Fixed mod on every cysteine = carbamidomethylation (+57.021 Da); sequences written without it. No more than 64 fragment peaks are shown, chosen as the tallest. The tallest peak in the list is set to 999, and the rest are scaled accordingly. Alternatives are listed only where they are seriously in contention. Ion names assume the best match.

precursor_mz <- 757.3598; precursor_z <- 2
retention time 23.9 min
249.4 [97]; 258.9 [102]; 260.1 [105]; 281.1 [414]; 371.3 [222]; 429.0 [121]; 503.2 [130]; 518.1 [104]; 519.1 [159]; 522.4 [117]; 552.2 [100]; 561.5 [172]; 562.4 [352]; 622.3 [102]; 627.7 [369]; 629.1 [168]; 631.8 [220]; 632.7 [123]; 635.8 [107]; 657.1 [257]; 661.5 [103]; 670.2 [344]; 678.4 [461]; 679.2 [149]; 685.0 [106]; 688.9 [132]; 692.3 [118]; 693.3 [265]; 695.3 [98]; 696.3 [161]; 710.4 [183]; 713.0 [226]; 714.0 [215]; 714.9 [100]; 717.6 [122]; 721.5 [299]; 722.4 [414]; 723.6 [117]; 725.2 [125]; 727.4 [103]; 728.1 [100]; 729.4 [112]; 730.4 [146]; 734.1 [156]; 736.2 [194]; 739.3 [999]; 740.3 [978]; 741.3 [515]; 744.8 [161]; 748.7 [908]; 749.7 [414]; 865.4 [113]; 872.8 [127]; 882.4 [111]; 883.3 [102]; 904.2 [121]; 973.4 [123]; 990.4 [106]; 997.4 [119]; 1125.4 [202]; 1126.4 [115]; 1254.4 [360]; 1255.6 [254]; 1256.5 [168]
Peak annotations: 260.1 (b3 or y2), 503.2 (b5), 518.1 (y4), 627.7 (y10++ or b11++), 678.4 (y11++), 728.1 (b7-H2O), 748.7 (parent-H2O++), 865.4 (y7-NH3 or b8-H2O), 882.4 (y7), 1125.4 (b10), 1126.4 (b10 isotope), 1254.4 (y10 or b11)
Putative IDs:
- ASTDQENHIEEIK (99%)
Elemental formula: C62H100N18O26 | Theoretical neutral mass: 1512.7056 Da | Matched intensity: 22% | Backbone bonds with an ion: 5 of 12 | Measured neutral mass: 1512.705 Da | Residues whose order the peaks leave open: A1-S2, T3-Q5, N7-I9, E11-K13

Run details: Digestion was done with trypsin. Frag. method: CID. Expect fragment mass errors of up to 0.5 m/z.